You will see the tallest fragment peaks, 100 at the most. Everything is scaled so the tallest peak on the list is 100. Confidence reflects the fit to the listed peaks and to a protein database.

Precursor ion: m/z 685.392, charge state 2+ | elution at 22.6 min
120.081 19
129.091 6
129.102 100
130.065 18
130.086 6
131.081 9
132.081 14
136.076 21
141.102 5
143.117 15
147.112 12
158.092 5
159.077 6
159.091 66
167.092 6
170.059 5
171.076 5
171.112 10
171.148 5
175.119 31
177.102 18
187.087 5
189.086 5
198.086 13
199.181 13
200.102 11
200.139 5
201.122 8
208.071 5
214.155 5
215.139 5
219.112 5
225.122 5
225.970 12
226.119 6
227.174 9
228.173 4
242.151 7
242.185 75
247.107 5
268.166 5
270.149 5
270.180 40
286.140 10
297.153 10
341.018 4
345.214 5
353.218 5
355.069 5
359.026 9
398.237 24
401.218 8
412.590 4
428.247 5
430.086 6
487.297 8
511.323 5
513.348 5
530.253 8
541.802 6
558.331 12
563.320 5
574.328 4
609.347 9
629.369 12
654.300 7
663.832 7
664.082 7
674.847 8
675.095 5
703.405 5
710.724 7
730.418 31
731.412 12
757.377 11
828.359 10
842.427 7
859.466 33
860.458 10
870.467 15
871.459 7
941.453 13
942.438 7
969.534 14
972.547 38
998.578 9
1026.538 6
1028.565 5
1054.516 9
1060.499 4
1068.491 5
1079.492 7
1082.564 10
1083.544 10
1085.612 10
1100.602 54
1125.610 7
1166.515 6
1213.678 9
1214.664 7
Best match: [+57.0215]-VLQLETAAGAAIR (confidence 0.80)
Neutral mass: 1368.769 Da
Assignments:
* 129.102 = a1
* 158.092 = y1-NH3
* 175.119 = y1
* 200.102 = int AAG
* 214.155 = int LQ-CO
* 242.151 = int LQ
* 242.185 = a2
* 270.180 = b2
* 398.237 = b3
* 487.297 = y5
* 511.323 = b4
* 541.802 = y11-H2O++
* 558.331 = y6
* 629.369 = y7
* 730.418 = y8
* 842.427 = y9-NH3
* 859.466 = y9
* 972.547 = y10
* 1082.564 = b11
* 1100.602 = y11
* 1213.678 = y12

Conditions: Species: Arabidopsis thaliana. Conditions of this sample: material: anthers; time: flower stage 12-15; extract: immunoprecipitate. The peptides come from proteins digested with trypsin. Mass spectrometer LTQ, fragmentation HCD.